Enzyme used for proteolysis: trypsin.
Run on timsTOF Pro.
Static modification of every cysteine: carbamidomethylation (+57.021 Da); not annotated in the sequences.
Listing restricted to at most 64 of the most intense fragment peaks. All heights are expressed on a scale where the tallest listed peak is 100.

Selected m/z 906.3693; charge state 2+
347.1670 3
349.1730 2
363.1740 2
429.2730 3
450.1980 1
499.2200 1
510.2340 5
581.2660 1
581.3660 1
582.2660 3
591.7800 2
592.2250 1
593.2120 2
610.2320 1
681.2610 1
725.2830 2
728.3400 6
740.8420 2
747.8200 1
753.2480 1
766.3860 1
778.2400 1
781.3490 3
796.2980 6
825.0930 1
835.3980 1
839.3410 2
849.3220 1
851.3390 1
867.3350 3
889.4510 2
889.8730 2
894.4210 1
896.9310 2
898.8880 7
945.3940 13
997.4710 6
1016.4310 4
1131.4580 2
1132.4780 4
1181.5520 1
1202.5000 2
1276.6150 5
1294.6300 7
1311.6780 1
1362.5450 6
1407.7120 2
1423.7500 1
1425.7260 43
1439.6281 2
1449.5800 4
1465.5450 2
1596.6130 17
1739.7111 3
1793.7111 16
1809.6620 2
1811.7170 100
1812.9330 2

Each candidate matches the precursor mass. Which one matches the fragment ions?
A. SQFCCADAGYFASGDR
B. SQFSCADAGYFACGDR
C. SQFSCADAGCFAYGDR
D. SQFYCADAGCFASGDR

C fits best. Number of matched b and y ions: 5 for A, 15 for B, 18 for C and 5 for D.

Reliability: very strong, 99%
Peak labels: 347.1670 is y(3); 510.2340 is y(4); 581.2660 is y(5); 728.3400 is y(6); 945.3940 is y(8); 1016.4310 is y(9); 1131.4580 is y(10); 1202.5000 is y(11); 1362.5450 is y(12); 1449.5800 is y(13); 725.2830 is y(13)(2+); 1596.6130 is y(14); 363.1740 is b(3); 450.1980 is b(4); 610.2320 is b(5); 681.2610 is b(6); 796.2980 is b(7); 867.3350 is b(8); 1465.5450 is b(13); 592.2250 is b(5)-H2O; 593.2120 is b(5)-NH3; 849.3220 is b(8)-H2O; 839.3410 is a(8); 1811.7170 is parent